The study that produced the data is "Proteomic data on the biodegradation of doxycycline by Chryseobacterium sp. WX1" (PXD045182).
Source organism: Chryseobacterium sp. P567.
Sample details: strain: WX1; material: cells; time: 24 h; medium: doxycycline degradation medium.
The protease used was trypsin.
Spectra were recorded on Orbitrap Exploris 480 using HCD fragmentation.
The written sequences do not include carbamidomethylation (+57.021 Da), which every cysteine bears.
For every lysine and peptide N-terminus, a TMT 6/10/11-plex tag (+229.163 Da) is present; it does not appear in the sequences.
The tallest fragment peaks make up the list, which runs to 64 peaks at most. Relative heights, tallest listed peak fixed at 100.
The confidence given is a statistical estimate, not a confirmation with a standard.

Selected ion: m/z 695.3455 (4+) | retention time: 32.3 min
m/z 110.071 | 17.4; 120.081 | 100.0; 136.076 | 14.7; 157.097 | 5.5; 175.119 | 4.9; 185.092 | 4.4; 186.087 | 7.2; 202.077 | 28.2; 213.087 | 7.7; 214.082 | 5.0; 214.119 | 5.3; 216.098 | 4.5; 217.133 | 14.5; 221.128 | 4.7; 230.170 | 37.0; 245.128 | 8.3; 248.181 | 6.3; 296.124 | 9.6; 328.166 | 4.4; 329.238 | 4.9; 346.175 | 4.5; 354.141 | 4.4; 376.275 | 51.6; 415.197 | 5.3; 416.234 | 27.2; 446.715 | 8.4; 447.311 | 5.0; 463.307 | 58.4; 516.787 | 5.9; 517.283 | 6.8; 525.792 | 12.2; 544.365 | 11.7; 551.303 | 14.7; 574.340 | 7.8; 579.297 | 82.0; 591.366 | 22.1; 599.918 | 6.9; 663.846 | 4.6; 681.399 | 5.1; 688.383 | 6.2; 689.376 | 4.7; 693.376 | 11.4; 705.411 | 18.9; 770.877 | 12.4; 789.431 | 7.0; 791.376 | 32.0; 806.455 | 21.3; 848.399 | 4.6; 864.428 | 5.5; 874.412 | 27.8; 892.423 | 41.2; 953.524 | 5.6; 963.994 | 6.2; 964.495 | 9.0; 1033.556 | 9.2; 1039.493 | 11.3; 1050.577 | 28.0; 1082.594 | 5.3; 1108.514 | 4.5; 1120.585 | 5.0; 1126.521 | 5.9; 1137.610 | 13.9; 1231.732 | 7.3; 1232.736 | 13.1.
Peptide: GEYPN[+0.9840]TFSSGSANVSPFTNQSK, probability 98%
Chemical formula: C116[13C]8H186N28[15N]2O42 | Precursor mass error: -0.8 ppm | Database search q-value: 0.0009 | Observed mass: 2777.353 Da | Order taken from the database: G1-E2, P4-N5, S9-V14
Labelled peaks:
  120.081 imm. F
  579.297 b3
  463.307 y2
  376.275 y1
  892.423 b6
  230.170 whole tag
  791.376 b5
  1050.577 y7
  874.412 b6-H2O
  416.234 b2
  591.366 y3
  806.455 y5
  705.411 y4
  136.076 imm. Y
  551.303 a3
  217.133 internal PF-CO
  1137.610 y8
  525.792 y7(2+)
  1039.493 b7
  1033.556 y7-NH3
  245.128 internal PF
  574.340 y3-NH3
  213.087 internal PN[+0.9840]
  186.087 internal AN
  789.431 y5-NH3
  517.283 y7-NH3(2+)
  688.383 y4-NH3
  1126.521 b8
  516.787 y7-H2O(2+)
  953.524 y6
  864.428 a6
  157.097 internal SP-CO
  214.119 internal NV
  1120.585 y8-NH3
  216.098 internal TN
  346.175 internal PFT
  1108.514 b8-H2O
  185.092 internal SP
  328.166 internal PFT-H2O